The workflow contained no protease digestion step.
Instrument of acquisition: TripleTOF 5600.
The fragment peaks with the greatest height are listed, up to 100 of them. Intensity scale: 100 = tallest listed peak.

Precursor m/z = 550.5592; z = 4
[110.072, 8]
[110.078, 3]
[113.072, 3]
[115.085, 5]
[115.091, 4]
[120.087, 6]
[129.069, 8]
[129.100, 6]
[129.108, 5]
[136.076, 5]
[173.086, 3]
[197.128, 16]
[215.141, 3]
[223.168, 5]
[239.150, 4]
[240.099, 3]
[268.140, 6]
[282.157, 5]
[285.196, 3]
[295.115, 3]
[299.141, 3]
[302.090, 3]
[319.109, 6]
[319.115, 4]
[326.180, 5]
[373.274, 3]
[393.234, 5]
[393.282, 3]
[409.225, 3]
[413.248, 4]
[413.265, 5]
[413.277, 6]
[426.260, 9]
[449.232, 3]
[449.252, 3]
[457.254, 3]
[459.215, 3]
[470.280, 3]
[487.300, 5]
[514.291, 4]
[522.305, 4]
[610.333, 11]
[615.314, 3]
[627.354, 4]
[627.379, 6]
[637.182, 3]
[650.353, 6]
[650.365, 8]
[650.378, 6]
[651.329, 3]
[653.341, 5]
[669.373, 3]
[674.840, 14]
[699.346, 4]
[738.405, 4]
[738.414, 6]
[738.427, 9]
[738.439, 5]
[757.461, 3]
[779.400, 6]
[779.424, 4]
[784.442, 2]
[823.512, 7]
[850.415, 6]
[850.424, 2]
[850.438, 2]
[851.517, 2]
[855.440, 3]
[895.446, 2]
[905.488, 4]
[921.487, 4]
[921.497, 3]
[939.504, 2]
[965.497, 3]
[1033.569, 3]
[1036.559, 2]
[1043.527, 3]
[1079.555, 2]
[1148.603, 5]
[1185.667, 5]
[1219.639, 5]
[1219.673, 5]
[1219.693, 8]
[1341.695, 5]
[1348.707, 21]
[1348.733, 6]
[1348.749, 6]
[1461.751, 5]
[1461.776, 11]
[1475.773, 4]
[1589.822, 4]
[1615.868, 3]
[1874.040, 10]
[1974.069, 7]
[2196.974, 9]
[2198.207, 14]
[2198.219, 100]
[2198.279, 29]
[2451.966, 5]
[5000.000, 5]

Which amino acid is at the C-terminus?
It is tyrosine (Y).

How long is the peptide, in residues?
19 residues long.

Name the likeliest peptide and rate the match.
1) [-17.0265]-QITQRKLEAARAAEQLRAY, probability 99%

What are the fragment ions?
* 1348.707 = y12
* 197.128 = a2
* 674.840 = y12^2
* 1461.776 = y13
* 610.333 = b5
* 1874.040 = y16
* 426.260 = b7^2
* 738.427 = b6
* 650.365 = y5
* 823.512 = a7
* 779.400 = y6
* 1219.639 = y11
* 1148.603 = y10
* 136.076 = Imm-Y
* 413.265 = internal QRK
* 326.180 = b3
* 1589.822 = y14
* 921.487 = y8
* 522.305 = y4
* 409.225 = y3
* 1033.569 = b9-18
* 851.517 = b7
* 850.438 = y7

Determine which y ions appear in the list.
y3, y4, y5, y6, y7, y8, y10, y11, y12, y13, y14 and y16.

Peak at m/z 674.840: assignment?
The m/z 674.840 peak is y12^2, meaning the last 12 residues (EAARAAEQLRAY), charge 2+.

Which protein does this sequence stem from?
HLA class I histocompatibility antigen, C alpha chain (HLA-C, P10321), residues 165 to 183.

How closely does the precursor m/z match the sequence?
The calculated m/z is 550.5553, so the error is +7.1 ppm.